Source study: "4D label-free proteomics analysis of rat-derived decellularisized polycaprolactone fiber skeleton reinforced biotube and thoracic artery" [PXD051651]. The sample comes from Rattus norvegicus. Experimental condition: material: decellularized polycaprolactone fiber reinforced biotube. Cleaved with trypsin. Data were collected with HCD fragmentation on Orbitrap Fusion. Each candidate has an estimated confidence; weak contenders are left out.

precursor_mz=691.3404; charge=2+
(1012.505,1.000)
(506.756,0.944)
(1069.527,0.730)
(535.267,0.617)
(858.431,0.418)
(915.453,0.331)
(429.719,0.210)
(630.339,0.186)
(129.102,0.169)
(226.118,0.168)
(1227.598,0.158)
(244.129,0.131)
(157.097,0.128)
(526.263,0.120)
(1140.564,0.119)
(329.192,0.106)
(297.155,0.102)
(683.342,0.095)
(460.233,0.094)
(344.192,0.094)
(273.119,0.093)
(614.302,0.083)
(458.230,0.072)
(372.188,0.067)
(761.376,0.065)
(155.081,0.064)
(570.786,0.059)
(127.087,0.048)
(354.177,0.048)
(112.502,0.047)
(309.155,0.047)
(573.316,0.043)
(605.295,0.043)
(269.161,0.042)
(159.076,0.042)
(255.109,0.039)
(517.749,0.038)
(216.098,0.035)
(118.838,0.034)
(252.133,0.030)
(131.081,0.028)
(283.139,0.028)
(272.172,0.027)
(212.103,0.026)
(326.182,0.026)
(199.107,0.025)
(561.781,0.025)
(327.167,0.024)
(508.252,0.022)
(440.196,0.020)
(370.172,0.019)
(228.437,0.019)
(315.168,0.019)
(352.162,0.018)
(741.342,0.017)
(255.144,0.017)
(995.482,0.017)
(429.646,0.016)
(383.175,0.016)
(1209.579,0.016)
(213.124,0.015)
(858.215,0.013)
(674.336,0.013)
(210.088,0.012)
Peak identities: none made
Peptide: none found
Neutral mass: 1380.666 Da